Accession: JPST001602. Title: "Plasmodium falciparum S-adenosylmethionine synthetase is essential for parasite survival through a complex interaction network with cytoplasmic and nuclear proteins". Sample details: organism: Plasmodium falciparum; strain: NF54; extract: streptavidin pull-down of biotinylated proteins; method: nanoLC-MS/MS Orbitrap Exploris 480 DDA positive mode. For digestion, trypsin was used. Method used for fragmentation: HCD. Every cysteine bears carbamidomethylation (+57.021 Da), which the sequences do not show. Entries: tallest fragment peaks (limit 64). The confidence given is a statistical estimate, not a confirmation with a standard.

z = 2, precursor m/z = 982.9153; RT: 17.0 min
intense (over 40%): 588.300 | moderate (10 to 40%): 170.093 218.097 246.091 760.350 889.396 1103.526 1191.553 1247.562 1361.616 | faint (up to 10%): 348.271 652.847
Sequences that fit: {"NMNDENGSTIEGDPNTEK": "90%"}
Calculated mass: 1963.8065 Da; Cleavages seen: 7 of 17; Measured neutral mass: 1963.816 Da
Annotation: 588.30 = y5 | 760.35 = y7 | 889.40 = y8 | 1103.53 = y10 | 1247.56 = y12 | 1361.62 = y13 | 246.09 = b2 | 218.10 = a2